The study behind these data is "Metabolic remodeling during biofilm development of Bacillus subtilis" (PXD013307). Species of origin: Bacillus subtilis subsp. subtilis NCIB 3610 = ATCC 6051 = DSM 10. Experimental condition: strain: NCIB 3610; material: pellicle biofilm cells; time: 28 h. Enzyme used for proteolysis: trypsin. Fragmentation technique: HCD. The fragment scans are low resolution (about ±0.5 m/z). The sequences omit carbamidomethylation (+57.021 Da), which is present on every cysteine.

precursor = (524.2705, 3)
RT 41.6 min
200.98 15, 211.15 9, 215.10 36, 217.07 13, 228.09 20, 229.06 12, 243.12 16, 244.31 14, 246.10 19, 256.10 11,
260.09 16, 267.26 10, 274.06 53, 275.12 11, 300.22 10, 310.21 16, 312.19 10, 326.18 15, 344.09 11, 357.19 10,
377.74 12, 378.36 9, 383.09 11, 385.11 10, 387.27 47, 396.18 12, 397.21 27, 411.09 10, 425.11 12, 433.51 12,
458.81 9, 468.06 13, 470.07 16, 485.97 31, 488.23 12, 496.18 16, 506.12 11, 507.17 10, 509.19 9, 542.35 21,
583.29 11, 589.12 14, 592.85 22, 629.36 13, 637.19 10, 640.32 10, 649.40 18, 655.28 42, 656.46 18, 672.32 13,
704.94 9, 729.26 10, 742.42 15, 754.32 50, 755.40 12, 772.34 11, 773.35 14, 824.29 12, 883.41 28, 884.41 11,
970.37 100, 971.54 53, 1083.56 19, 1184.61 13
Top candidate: SGELTISEVEEHLK, 99%
Modified residues: none
Chemical formula: C67H111N17O26
Monoisotopic mass: 1569.7886 Da
Share of listed intensity explained: 58%
Bond coverage: 10 of 13
Species: Bacillus subtilis
Observed mass: 1569.790 Da
Order not fixed by the main ion series: G2-E3, L13-K14
Peak annotations:
200.98 15 ?, 211.15 9 ?, 215.10 36 ?, 217.07 13 ?, 228.09 20 ?, 229.06 12 ?, 243.12 16 y2-NH3, 244.31 14 ?, 246.10 19 a3, 256.10 11 b3-H2O,
260.09 16 y2, 267.26 10 ?, 274.06 53 b3, 275.12 11 ?, 300.22 10 ?, 310.21 16 ?, 312.19 10 ?, 326.18 15 ?, 344.09 11 ?, 357.19 10 ?,
377.74 12 y6++, 378.36 9 ?, 383.09 11 ?, 385.11 10 ?, 387.27 47 b4, 396.18 12 ?, 397.21 27 y3, 411.09 10 ?, 425.11 12 ?, 433.51 12 ?,
458.81 9 b9++, 468.06 13 ?, 470.07 16 ?, 485.97 31 y8++, 488.23 12 b5, 496.18 16 ?, 506.12 11 ?, 507.17 10 ?, 509.19 9 y4-NH3, 542.35 21 y9++,
583.29 11 b6-H2O, 589.12 14 ?, 592.85 22 y10++, 629.36 13 ?, 637.19 10 ?, 640.32 10 ?, 649.40 18 y11++, 655.28 42 y5, 656.46 18 ?, 672.32 13 ?,
704.94 9 ?, 729.26 10 ?, 742.42 15 y13++, 754.32 50 y6, 755.40 12 y6 isotope, 772.34 11 ?, 773.35 14 ?, 824.29 12 ?, 883.41 28 y7, 884.41 11 y7 isotope,
970.37 100 y8, 971.54 53 y8 isotope, 1083.56 19 y9, 1184.61 13 y10